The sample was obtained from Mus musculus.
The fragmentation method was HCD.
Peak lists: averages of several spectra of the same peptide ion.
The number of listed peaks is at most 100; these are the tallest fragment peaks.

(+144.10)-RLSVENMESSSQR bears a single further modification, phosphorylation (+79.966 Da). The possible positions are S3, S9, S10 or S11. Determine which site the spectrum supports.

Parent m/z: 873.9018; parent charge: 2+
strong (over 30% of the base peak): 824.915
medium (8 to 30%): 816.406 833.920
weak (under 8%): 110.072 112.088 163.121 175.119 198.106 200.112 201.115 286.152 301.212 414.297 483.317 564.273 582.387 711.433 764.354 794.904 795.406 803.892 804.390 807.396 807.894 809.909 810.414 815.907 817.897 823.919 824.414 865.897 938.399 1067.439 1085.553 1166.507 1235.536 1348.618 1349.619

site: S3 | peptide: (+144.10)-RLS(+79.97)VENMESSSQR. On the basis of y5 at 564.273, y8 at 938.399 and y10 at 1166.507, the site that fits is S3, not S9. Looking at y5 at 564.273, y8 at 938.399 and y10 at 1166.507, the match is with S3, not with S10. y5 at 564.273, y8 at 938.399 and y10 at 1166.507: consistent with S3, not with S11.

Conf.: almost certain
Annotated peaks:
- 824.915: p-H3PO4²⁺
- 175.119: y1
- 483.317: b3-H3PO4
- 564.273: y5
- 938.399: y8
- 1349.619: y12-H3PO4 iso1
- 1235.536: y11-H3PO4
- 1348.618: y12-H3PO4
- 1166.507: y10
- 1067.439: y9
- 582.387: b4-H3PO4
- 711.433: b5-H3PO4
- 1085.553: b8-H3PO4
- 112.088: immonium R-NH3
- 301.212: b1
- 286.152: y2-NH3
- 414.297: b2